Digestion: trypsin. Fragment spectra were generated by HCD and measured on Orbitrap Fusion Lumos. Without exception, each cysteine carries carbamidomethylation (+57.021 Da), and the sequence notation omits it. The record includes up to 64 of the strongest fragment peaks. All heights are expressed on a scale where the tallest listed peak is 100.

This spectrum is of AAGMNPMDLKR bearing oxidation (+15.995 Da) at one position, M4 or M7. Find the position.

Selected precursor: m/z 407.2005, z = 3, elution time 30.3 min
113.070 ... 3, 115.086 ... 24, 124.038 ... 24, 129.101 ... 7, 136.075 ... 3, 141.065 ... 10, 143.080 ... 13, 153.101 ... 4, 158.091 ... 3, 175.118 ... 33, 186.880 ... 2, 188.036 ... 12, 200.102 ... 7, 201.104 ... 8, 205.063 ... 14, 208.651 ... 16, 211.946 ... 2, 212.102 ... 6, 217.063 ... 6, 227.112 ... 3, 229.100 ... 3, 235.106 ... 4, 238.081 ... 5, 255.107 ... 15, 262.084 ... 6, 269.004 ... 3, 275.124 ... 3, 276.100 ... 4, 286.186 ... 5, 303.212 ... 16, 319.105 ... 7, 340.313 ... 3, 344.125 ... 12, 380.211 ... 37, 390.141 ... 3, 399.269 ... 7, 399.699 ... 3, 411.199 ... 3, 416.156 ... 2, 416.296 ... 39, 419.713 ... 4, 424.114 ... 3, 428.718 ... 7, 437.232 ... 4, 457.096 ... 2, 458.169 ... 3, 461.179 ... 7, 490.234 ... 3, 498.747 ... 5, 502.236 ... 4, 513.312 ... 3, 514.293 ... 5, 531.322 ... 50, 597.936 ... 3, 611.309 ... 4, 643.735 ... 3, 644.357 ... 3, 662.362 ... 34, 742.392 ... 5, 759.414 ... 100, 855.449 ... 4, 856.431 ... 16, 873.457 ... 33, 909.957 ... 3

The answer is M4, corresponding to AAGM(ox)NPMDLKR. y6²⁺ at 380.211, y5 at 662.362 and y6 at 759.414 will fit M4 but will not fit M7.

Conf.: confident, 99%
Peak assignments: 175.118 y1, 303.212 y2, 416.296 y3, 208.651 y3²⁺, 531.322 y4, 662.362 y5, 759.414 y6, 380.211 y6²⁺, 873.457 y7, 437.232 y7²⁺, 143.080 b2, 200.102 b3, 461.179 b5, 158.091 y1-NH3, 286.186 y2-NH3, 399.269 y3-NH3, 513.312 y4-H2O, 514.293 y4-NH3, 644.357 y5-H2O, 742.392 y6-NH3, 855.449 y7-H2O, 856.431 y7-NH3, 428.718 y7-NH3²⁺, 502.236 y8-NH3²⁺, 115.086 a2, 201.104 int(PM-CO), 205.063 int(GM(ox)), 212.102 int(NP), 229.100 int(PM), 262.084 int(M(ox)N), 276.100 int(AGM(ox)), 319.105 int(GM(ox)N), 344.125 int(PMD), 390.141 int(AGM(ox)N), 416.156 int(GM(ox)NP), 458.169 int(NPMD)